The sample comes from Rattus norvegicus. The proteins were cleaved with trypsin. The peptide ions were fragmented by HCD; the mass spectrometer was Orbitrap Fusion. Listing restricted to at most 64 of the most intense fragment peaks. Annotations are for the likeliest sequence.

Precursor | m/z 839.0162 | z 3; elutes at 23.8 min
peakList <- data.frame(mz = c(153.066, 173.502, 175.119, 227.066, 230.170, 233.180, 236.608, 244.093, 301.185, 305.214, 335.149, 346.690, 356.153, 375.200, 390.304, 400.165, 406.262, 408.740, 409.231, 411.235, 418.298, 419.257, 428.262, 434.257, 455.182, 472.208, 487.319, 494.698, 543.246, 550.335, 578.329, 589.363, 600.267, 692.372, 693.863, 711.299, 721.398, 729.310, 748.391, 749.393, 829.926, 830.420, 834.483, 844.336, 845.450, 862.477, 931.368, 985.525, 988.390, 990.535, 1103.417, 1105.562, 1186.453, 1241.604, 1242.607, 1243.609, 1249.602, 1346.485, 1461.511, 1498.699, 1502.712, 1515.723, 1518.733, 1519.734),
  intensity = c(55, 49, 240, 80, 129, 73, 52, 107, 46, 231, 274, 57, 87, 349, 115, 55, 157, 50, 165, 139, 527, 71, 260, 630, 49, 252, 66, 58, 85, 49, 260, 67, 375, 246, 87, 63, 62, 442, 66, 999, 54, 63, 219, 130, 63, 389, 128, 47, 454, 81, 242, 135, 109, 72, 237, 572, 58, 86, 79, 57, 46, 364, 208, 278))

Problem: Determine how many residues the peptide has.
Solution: 19 residues long.

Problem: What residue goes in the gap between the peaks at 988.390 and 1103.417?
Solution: The peaks are 115.027 apart, matching aspartate (D) with residue mass 115.027.

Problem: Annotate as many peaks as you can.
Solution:
175.12,y(1) +R
335.15,y(2) +C[Carbamidomethyl]
472.21,y(3) +H
236.61,y(3)^2
543.25,y(4) +A
600.27,y(5) +G
729.31,y(6) +E
844.34,y(7) +D
931.37,y(8) +S
988.39,y(9) +G
494.70,y(9)^2
1103.42,y(10) +D
418.30,b(1) +[TMTpro]-L
578.33,b(2) +C[Carbamidomethyl]
692.37,b(3) +N
749.39,b(4) +G
862.48,b(5) +I
990.54,b(6) +Q
1105.56,b(7) +D
455.18,y(3)-NH3
711.30,y(6)-H2O
356.15,y(6)-H2O^2
1186.45,y(11)-CH4SO
1346.49,y(12)-CH4SO
1461.51,y(13)-CH4SO
845.45,b(5)-NH3
390.30,a(1)
550.34,a(2)
721.40,a(4)
834.48,a(5)
244.09,internal-QD
305.21,intact tag

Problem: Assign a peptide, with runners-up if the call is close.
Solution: [TMTpro]-LC[Carbamidomethyl]NGIQDC[Carbamidomethyl]M[Oxidation]DGSDEGAHC[Carbamidomethyl]R (99%)